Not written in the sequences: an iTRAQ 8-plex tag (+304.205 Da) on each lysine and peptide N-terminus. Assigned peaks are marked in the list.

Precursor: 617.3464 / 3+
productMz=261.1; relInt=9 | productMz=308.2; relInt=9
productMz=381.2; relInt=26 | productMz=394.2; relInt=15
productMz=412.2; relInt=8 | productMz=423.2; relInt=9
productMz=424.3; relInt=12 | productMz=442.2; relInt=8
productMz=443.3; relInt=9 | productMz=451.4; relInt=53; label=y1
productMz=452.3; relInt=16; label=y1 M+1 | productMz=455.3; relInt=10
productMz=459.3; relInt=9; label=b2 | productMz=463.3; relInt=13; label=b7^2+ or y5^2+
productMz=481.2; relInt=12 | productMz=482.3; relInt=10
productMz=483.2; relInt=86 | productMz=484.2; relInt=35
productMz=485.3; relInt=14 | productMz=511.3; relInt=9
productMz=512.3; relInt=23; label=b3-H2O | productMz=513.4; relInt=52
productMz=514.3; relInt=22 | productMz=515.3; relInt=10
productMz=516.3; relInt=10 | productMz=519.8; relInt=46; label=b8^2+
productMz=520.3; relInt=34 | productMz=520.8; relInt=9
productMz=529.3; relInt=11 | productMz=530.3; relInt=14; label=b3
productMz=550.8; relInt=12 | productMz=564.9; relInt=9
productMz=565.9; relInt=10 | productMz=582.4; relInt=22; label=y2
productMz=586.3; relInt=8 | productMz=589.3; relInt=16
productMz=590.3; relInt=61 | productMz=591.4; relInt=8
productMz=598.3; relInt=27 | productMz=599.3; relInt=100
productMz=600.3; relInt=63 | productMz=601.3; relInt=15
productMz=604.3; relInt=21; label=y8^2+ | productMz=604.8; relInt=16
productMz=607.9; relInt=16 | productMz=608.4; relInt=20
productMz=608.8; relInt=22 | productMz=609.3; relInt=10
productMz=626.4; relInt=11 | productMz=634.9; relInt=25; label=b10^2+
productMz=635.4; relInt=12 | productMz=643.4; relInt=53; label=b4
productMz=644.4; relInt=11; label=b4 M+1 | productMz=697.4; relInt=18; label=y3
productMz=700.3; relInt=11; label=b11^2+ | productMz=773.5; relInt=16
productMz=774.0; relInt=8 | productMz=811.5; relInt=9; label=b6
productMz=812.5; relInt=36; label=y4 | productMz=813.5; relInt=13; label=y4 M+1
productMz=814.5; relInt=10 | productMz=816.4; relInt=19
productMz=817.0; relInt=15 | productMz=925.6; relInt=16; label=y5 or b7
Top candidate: PGALPANLDDMK (0.99)
Chemical formula: C67[13C]14H136N20[15N]2O24S; Calculated monoisotopic mass: 1849.0229 Da; Mass error: -3.0 ppm; Intensity explained: 30%; From protein: Myocardin-related transcription factor A (Mrtfa, Q8K4J6); Position in protein: 378-389; Species: Mus musculus

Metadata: The sample is from Mus musculus. Conditions of this sample: strain: Ht22; material: cells; extract: PI3K p85 immunoprecipitate; mixed channels: astrocyte conditioned media x3, cell-free media x3, blocking-peptide negative control. For digestion, trypsin was used. The measurements used Orbitrap Fusion as the mass spectrometer and CID for fragmentation. Fragment tolerance: 0.5 m/z.